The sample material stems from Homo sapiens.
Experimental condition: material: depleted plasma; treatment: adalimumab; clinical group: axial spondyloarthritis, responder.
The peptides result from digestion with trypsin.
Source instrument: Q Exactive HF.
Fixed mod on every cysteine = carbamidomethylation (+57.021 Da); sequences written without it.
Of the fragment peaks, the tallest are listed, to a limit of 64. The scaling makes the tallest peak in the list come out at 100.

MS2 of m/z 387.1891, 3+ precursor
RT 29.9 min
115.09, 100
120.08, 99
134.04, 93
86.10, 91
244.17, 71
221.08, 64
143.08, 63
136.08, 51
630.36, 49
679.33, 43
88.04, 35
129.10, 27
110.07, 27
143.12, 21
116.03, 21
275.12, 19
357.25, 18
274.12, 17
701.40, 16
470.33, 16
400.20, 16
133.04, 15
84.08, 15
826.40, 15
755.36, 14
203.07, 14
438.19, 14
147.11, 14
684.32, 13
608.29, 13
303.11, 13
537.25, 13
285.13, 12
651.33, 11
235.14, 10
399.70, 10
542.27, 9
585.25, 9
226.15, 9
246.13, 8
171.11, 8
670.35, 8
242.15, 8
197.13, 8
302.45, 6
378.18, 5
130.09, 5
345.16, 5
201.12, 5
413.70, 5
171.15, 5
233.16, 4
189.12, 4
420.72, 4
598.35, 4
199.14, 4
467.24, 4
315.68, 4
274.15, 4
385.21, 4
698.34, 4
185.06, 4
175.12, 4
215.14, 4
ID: AAVYHHFISD 99%
Modified residues: none
Elemental formula: C54H74N14O15
Precursor mass error: -0.3 ppm
Matched intensity: 64%
From protein: Complement C3 (C3, P01024)
Position in protein: 914-923
Peptide ends: one end was not made by the enzyme
Ion assignments: [(86.10, "imm L/I"), (88.04, "imm D"), (110.07, "imm H"), (115.09, "a2"), (116.03, "y1-H2O"), (120.08, "imm F"), (134.04, "y1"), (136.08, "imm Y"), (143.08, "b2"), (143.12, "int(AV-CO)"), (171.11, "int(AV)"), (201.12, "int(IS)"), (203.07, "y2-H2O"), (221.08, "y2"), (242.15, "b3"), (275.12, "int(HH)"), (285.13, "int(HF)"), (413.70, "b7++"), (438.19, "int(YHH)"), (537.25, "int(VYHH)"), (542.27, "b5"), (651.33, "a6"), (679.33, "b6"), (826.40, "b7")]